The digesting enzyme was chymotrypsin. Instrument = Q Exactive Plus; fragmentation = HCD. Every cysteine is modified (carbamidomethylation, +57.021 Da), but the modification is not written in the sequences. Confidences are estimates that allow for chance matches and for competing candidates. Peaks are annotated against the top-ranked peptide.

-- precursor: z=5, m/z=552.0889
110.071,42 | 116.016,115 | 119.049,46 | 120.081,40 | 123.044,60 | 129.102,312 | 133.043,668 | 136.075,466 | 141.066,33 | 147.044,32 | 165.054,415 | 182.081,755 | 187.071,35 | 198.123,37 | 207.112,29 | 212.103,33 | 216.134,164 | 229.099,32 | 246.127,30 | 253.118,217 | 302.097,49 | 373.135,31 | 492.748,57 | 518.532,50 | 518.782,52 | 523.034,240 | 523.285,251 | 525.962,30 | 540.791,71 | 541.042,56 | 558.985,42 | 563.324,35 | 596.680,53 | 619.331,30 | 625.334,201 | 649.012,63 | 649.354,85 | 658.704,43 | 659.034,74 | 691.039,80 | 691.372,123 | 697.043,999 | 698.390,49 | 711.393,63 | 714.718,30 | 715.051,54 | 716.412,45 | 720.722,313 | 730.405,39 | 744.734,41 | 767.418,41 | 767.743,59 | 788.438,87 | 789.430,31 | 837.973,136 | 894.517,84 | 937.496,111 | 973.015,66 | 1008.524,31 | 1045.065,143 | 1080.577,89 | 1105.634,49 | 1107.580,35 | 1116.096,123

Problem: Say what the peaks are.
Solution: 182.081: y1 | 253.118: y2 | 216.134: b2 | 563.324: b5 | 1105.634: b10 | 788.438: b14++ | 525.962: b14+++ | 837.973: b15++ | 558.985: b15+++ | 894.517: b16++ | 596.680: b16+++ | 658.704: b18+++ | 1045.065: b19++ | 697.043: b19+++ | 1080.577: b20++ | 720.722: b20+++ | 1116.096: b21++ | 198.123: b2-H2O | 711.393: b13-NH3++ | 1107.580: b21-NH3++ | 187.071: int(GE) | 212.103: int(NP) | 302.097: int(GED) | 373.135: int(GEDA) | 110.071: Imm-H | 133.043: Imm-C(cam) | 136.075: Imm-Y | 659.034: b18+++ isotope

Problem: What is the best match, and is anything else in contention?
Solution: SKPIHTTILNPHVHVIGEDAACIAY - high, 99%

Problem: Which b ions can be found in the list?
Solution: b2, b5, b10, b14, b15, b16, b18, b19, b20 and b21.

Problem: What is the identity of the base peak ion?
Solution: Peak m/z 697.043 -> b19+++: the first 19 residues (SKPIHTTILNPHVHVIGED), charge 3+.